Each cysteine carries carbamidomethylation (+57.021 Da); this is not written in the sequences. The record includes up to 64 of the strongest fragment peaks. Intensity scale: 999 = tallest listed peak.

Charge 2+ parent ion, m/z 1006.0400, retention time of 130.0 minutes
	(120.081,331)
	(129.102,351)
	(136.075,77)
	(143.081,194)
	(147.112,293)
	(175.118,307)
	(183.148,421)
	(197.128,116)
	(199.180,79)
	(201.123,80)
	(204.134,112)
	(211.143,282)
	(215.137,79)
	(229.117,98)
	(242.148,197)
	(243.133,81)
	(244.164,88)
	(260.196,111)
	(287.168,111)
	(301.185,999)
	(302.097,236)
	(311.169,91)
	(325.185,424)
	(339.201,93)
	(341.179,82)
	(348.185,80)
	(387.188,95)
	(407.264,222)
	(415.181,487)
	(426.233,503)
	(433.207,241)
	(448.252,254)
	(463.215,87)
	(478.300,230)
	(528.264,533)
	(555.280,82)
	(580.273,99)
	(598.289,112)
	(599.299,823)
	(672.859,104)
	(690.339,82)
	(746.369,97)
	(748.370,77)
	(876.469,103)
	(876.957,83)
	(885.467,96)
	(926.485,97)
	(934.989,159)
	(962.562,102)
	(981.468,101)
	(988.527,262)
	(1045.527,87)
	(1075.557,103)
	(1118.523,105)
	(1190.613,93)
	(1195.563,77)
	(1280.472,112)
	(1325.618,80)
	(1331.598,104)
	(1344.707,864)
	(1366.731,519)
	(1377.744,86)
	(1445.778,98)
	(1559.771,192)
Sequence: [+43.0058]-VVPINTPTAAVDQTLFPGK
Confidence in the match: very high, 99%
Runners-up: -
Molecular formula: C91H147N23O28 | Calculated monoisotopic mass: 2010.0786 Da | Error: -6.5 ppm | Share of listed intensity explained: 40% | Bonds covered: 8 of 18 | Species: Homo sapiens
What each peak is:
120.081	Imm-F
129.102	y(1)-H2O
143.081	b(1)
147.112	y(1)
204.134	y(2)
242.148	b(2)
301.185	y(3)
325.185	int. PIN
339.201	b(3)
341.179	int. PTAA
426.233	int. PINT
448.252	y(4)
672.859	y(13)(2+)
876.469	y(17)-H2O(2+)
876.957	y(17)-NH3(2+)
885.467	y(17)(2+)
926.485	y(18)-NH3(2+)
1344.707	y(13)

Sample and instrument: The analysed material came from Homo sapiens. Sample conditions: run type: fraction series; strain: HEK293; material: cells; dose: 1 mg peptide; fraction: 01. The proteins had been digested by trypsin. The data were collected using HCD fragmentation.